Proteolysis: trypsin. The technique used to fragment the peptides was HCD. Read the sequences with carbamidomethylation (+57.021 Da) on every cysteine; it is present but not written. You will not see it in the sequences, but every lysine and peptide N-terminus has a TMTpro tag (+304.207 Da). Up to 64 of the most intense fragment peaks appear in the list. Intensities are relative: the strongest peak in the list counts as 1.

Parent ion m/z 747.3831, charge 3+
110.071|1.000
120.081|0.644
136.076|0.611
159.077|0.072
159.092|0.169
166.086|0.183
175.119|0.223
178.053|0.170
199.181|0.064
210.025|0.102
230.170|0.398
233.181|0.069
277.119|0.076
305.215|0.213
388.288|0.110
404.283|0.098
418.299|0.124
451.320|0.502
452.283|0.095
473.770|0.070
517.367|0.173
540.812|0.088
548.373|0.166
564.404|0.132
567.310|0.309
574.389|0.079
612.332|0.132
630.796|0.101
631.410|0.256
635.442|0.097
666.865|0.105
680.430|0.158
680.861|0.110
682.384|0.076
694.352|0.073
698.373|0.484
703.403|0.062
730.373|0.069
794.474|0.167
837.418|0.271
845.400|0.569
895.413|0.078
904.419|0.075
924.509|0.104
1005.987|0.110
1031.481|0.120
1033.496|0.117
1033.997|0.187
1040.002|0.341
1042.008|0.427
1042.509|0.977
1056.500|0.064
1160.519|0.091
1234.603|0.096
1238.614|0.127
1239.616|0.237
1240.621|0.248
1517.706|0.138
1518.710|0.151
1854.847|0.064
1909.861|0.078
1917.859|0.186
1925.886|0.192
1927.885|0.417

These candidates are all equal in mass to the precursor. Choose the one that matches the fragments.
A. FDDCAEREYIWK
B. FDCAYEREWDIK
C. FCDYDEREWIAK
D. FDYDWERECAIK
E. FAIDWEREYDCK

D; FDYDWERECAIK. The b and y ions that match come to 5 for A, 6 for B, 4 for C, 14 for D and 3 for E.

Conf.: 0.99
Explained peaks: y1 (451.320), y2 (564.404), y3 (635.442), y5 (924.509), y6++ (540.812), y8++ (698.373), y10++ (837.418), b1 (452.283), b2 (567.310), b3 (730.373), b4 (845.400), b5 (1031.481), b6 (1160.519), b11++ (895.413), Imm-F (120.081), Imm-Y (136.076), Imm-W (159.092), intact tag (305.215)